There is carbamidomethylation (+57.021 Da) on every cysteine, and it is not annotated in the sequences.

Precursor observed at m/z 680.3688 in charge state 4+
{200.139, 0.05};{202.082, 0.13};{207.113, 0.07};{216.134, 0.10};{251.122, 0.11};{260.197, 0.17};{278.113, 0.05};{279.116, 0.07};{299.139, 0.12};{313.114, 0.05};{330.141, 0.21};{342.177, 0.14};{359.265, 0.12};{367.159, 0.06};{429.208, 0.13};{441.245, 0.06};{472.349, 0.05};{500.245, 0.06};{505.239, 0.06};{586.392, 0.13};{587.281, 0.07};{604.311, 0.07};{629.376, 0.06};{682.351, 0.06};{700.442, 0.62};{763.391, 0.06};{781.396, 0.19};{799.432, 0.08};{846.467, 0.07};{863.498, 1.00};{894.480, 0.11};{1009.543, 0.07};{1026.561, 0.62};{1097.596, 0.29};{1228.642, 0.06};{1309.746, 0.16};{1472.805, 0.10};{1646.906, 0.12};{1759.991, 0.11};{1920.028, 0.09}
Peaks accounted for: b2 = 202.082, int(SK) = 216.134, y2 = 260.197, int(YN) = 278.113, b3-NH3 = 313.114, b3 = 330.141, int(NQV) = 342.177, y3 = 359.265, b4 = 429.208, int(NNLV) = 441.245, y4 = 472.349, b5 = 500.245, int(YNNL) = 505.239, y5 = 586.392, b6 = 587.281, b7-H2O = 682.351, y6 = 700.442, b8 = 799.432, y7-NH3 = 846.467, y7 = 863.498, y8-NH3 = 1009.543, y8 = 1026.561, y9 = 1097.596, y10 = 1228.642, b13-H2O = 1309.746, b14-H2O = 1472.805, y16 = 1920.028
Proposed peptides: {"SNQVASLVISKLSYMAYYNNLVLK": "confident"}
Mods: none | Elemental formula: C124H200N30O36S | Calculated monoisotopic mass: 2717.4462 Da | Explained intensity: 80% | Bond coverage: 15 of 23 | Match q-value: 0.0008 | Protein's organism: Nematostella vectensis | Neutral mass: 2717.446 Da | Order taken from the database: S1-N2, L7-V8, I9-Y14, L23-K24

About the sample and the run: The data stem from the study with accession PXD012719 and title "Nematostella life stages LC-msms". Sample origin: Nematostella vectensis. Digestion was done with trypsin. For these measurements the instrument was Q Exactive. Processing: isotope clusters collapsed and converted to charge 1; other peaks left as measured.